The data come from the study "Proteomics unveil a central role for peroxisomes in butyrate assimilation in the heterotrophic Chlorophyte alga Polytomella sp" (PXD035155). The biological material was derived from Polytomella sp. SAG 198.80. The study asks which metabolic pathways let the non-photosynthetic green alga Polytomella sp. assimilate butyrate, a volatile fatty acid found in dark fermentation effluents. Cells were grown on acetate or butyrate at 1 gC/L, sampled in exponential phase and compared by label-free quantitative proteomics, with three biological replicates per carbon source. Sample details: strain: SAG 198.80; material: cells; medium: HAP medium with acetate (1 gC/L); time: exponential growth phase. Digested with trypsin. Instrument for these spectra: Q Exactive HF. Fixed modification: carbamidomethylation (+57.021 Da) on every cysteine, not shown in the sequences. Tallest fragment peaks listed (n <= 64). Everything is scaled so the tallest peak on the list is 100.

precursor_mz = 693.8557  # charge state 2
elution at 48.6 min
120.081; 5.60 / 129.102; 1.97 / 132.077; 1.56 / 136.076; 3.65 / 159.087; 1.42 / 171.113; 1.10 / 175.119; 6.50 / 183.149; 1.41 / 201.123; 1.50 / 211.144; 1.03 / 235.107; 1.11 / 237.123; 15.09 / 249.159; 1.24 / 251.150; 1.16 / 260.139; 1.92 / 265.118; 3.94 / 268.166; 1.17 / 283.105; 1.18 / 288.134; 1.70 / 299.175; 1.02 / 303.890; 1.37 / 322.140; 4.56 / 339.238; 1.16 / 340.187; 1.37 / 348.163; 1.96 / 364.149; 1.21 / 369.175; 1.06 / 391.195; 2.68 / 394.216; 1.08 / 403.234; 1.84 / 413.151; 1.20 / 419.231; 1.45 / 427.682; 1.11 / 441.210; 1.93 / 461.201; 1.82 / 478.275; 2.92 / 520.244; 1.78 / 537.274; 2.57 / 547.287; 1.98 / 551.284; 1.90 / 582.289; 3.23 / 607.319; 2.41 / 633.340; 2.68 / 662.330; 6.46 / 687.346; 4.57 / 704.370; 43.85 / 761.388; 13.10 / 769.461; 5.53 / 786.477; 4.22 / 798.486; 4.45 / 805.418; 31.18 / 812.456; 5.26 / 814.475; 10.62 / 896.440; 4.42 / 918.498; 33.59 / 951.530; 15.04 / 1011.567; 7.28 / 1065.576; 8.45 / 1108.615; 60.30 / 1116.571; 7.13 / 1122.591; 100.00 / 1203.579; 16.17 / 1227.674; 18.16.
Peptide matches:
#1 TYGFLTPELW[Trp->Kynurenin]R (strong, 90%)
PTMs: oxidation to kynurenine on W10
Chemical formula: C66H95N15O18
Explained intensity: 55%
Bond coverage: 8 of 10
Source protein: Small ribosomal subunit protein uS5 (PPAR00522_LOCUS13820, A0A7S0V6W1)
Protein positions: 226-236
Order not shown by the fragments: T1-Y2, L9-W10
Assignments: 175.12 y1, 478.28 y3, 607.32 y4, 704.37 y5, 805.42 y6, 918.50 y7, 1065.58 y8, 1122.59 y9, 265.12 b2, 322.14 b3, 582.29 b5, 348.16 y2-NH3, 687.35 y5-NH3, 237.12 a2, 340.19 int PEL, 419.23 int GFLT, 120.08 immonium F, 136.08 immonium Y